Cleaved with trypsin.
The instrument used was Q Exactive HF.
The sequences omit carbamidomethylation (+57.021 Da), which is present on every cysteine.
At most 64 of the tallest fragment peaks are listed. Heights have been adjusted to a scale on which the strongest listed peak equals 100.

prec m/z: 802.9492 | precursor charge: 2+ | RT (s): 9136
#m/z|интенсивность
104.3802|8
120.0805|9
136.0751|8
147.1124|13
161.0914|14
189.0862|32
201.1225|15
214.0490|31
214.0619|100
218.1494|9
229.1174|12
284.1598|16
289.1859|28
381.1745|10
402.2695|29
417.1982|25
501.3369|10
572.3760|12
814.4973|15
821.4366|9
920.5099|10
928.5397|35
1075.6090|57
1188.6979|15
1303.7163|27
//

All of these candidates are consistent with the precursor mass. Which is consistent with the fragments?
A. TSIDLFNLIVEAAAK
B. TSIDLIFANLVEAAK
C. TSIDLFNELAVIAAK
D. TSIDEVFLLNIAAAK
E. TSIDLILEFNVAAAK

C
The matched b and y ions number 10 for A, 8 for B, 13 for C, 7 for D and 8 for E.

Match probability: 0.99
Peak assignments:
147.11: y1+
218.15: y2+
289.19: y3+
402.27: y4+
501.34: y5+
572.38: y6+
814.50: y8+
928.54: y9+
1075.61: y10+
1188.70: y11+
1303.72: y12+
189.09: b2+
417.20: b4+
201.12: y2-NH3+
284.16: b3-H2O+
161.09: a2+
229.12: internal-ID
120.08: imm F